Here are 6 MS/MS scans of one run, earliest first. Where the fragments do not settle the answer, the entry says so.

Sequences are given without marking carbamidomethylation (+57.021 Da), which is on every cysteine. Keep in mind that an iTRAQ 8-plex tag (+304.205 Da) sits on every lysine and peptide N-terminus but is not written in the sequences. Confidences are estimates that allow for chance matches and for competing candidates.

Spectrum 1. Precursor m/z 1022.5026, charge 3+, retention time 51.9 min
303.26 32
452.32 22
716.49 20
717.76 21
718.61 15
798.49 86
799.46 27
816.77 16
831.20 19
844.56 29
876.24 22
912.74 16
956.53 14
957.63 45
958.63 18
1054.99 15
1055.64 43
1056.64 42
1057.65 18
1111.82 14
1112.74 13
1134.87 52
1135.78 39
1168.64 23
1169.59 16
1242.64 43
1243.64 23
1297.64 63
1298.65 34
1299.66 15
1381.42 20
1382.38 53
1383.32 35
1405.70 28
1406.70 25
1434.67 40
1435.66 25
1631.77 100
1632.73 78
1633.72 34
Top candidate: FACN[+0.9840]GTVIEHPEYGEVIQLQGDQR
Certainty: confident
Fragment annotation: 1631.77: y14 | 798.49: b4 | 1632.73: y14 iso1 | 1297.64: b9 | 1382.38: b22++ | 1134.87: y20++ | 957.63: y8 | 1055.64: y18++ or b7 | 1242.64: y11 | 1056.64: y9 | 1434.67: b10 | 1298.65: b9 iso1 | 303.26: y2 | 844.56: y7 | 1405.70: y12 | 799.46: b4 iso1 | 1435.66: b10 iso1 | 1406.70: y12 iso1 | 1168.64: b8 | 1243.64: y11 iso1 | 452.32: b1 | 717.76: b10++ | 716.49: y6 | 831.20: b12++ | 1057.65: y9 iso1 | 958.63: y8 iso1 | 1169.59: b8 iso1 | 912.74: b13++ | 816.77: y14++ | 1054.99: b16++ | 1111.82: b17++ | 956.53: b6

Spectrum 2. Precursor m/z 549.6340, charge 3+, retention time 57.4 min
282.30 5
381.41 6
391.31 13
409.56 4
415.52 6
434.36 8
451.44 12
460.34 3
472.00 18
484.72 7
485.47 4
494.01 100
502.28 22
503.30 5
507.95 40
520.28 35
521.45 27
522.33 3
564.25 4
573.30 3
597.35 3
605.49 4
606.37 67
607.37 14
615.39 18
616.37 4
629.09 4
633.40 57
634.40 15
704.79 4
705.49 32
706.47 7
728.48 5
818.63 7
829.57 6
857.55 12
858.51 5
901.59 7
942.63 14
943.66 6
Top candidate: EGDVLT[-18.0106]LLESER
Certainty: fairly confident
Fragment annotation: 606.37: b3 | 633.40: y5 | 507.95: b7++ | 520.28: y4 | 705.49: b4 | 502.28: y4-H2O | 472.00: y8++ | 615.39: y5-H2O | 634.40: y5 iso1 | 942.63: y8 | 391.31: y3 | 451.44: b6++ | 434.36: b1 | 818.63: b5 | 706.47: b4 iso1 | 901.59: b6 | 415.52: y7++ | 943.66: y8 iso1 | 829.57: y7 | 629.09: b9++

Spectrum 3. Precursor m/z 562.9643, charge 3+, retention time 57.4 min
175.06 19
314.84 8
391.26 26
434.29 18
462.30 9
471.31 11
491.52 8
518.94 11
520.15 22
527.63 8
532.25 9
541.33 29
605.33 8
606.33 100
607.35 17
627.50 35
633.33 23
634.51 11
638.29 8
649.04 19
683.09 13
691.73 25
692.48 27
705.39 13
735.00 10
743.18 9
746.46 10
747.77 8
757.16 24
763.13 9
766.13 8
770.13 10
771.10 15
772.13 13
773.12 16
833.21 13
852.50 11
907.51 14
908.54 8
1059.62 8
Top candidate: no confident match

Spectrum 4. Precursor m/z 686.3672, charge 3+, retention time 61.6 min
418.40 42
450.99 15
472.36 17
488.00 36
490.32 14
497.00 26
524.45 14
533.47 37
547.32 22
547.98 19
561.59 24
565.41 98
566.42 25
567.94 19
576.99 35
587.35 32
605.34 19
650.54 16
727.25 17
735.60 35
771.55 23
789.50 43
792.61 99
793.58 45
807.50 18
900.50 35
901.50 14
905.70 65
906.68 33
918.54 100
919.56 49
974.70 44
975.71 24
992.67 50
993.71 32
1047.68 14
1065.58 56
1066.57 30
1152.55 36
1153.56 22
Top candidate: none found

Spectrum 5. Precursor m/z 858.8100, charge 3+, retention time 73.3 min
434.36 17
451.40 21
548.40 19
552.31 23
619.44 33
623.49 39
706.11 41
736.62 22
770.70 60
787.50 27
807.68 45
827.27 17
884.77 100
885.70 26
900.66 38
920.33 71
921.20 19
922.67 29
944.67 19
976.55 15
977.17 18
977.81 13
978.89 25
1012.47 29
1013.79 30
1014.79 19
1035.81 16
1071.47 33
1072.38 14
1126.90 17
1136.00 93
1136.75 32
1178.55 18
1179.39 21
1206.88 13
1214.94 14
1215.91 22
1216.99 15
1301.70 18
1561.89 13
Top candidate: ENAPAIIFIDEIDAIATK with a sodium ion in place of a proton (+21.982 Da) (unlocalised)
Certainty: fairly confident
Fragment annotation: 884.77: b13++ | 920.33: b14++ | 770.70: b11++ | 807.68: y5 | 706.11: b10++ | 623.49: y3 | 900.66: b6 | 1071.47: y17++ | 619.44: b3 | 1013.79: b7 | 922.67: y6 | 1012.47: b16++ | 787.50: b5 | 978.89: y15++ | 736.62: y4 | 451.40: y1 | 1014.79: b7 iso1 | 548.40: b2 | 1301.70: y9 | 827.27: b12++ | 434.36: b1 | 1035.81: y7 | 976.55: b15++ | 1561.89: y11

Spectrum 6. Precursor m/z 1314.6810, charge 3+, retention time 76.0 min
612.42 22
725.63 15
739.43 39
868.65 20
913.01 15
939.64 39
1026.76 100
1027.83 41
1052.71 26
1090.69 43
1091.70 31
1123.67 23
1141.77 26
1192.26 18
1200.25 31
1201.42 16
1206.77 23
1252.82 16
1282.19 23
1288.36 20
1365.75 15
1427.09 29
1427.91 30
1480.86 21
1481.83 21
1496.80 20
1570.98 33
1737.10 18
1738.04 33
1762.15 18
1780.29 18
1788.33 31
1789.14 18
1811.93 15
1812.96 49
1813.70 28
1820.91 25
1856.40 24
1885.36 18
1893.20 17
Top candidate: TAFDEAIAELDTLNEDSYKDSTLIM[+15.9949]QLLR at M+2
Certainty: leaning
Also possible: TAFDEAIAELDTLN[+0.9840]EDSYKDSTLIM[+15.9949]QLLR at M+1 - doubtful
Either deamidation, or the instrument picked a heavier isotope.
Fragment annotation (top candidate): 1026.76: b16++ | 1090.69: y9 | 739.43: b4 | 939.64: b6 | 1091.70: y9 iso1 | 1052.71: b7 | 1123.67: b8 or y16++ | 1480.86: b11 | 1481.83: b11 iso1 | 868.65: b5 | 1288.36: y19++ | 1252.82: b9 | 1365.75: b10

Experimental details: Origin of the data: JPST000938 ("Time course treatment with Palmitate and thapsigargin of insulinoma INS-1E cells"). The material is from Rattus rattus. The sample: material: INS-1E insulinoma cells; strain: INS-1E. Protein digestion was performed with trypsin. Fragmentation by CID; spectra measured on LTQ Orbitrap Velos. MS2 resolution: low (0.5 m/z tolerance).